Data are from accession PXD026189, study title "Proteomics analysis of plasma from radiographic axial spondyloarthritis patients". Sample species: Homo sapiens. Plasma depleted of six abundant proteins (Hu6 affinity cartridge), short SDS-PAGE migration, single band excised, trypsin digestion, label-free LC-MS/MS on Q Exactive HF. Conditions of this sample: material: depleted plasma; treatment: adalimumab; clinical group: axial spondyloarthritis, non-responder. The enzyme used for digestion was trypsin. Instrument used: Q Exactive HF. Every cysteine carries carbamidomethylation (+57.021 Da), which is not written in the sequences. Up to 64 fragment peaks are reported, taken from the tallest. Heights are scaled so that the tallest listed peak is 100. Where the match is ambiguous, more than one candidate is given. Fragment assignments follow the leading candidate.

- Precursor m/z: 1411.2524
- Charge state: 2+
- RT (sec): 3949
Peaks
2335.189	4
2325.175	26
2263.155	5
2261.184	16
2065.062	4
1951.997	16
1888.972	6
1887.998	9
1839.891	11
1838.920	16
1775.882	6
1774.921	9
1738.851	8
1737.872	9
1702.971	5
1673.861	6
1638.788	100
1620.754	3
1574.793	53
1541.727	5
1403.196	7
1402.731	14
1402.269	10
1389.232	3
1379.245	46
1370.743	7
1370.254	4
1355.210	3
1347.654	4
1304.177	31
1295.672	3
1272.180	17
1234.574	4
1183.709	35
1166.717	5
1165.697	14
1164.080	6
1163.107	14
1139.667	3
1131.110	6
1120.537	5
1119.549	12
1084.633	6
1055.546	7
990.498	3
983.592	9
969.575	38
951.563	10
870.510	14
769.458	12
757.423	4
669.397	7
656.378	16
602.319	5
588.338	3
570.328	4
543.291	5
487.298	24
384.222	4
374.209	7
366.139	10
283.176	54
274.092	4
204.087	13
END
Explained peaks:
374.209	y3
487.298	y4
602.319	y5
990.498	y8
1119.549	y9
1234.574	y10
1347.654	y11
1541.727	y13
1638.788	y14
1737.872	y15
1838.920	y16
1951.997	y17
2065.062	y18
2325.175	y20
1163.107	y20^2
1304.177	y23^2
757.423	b7
870.510	b8
983.592	b9
1084.633	b10
1183.709	b11
669.397	b13^2
1702.971	b16
2335.189	b21
1055.546	y9-CH4SO
1574.793	y14-CH4SO
1620.754	y14-H2O
1673.861	y15-CH4SO
1887.998	y17-CH4SO
2261.184	y20-CH4SO
1272.180	y23-CH4SO^2
1295.672	y23-NH3^2
1165.697	b11-H2O
1379.245	parent-CH4SO^2
1402.269	parent-H2O^2
1402.731	parent-NH3^2
283.176	PGK internal
384.222	TPGK internal
543.291	PGKPY internal
588.338	PYILT internal
656.378	PGKPYI internal
Likeliest peptide: ITPGKPYILTVPGHLDEM(+15.99)QLDIQAR
Certainty: 99%
Alternative assignments: none close
Elemental formula: C126H205N33O38S | Share of listed intensity explained: 78% | Backbone bonds with an ion: 16 of 24